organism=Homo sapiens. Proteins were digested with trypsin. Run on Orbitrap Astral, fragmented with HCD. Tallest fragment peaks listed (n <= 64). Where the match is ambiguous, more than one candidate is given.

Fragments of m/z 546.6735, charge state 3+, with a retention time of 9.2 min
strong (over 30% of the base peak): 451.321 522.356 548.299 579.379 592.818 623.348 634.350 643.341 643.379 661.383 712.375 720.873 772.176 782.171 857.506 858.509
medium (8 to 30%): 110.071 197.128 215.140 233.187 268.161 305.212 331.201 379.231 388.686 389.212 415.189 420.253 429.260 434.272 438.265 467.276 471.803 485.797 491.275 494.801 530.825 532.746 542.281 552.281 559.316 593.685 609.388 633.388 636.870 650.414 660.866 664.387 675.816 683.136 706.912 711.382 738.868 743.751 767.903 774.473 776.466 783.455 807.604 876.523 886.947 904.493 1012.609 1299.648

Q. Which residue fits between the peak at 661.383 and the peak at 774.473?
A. Between the peaks lies a gap of 113.090, matching leucine or isoleucine (L/I), for which the residue mass is 113.084.

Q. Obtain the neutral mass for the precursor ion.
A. It is 1636.999 Da, since (m/z − 1.00728) × 3 gives that value.

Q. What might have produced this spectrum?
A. {"[TMTpro]-EGGLLTLAGAK[TMTpro]": "near certain, 99%"}

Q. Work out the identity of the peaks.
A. b4-H2O = 643.379, y3 = 579.379, y1 = 451.321, b4 = 661.383, b3 = 548.299, y2 = 522.356, b6-H2O = 857.506, cleaved tag = 305.212, b5 = 774.473, y4 = 650.414, y4-NH3 = 633.388, b2 = 491.275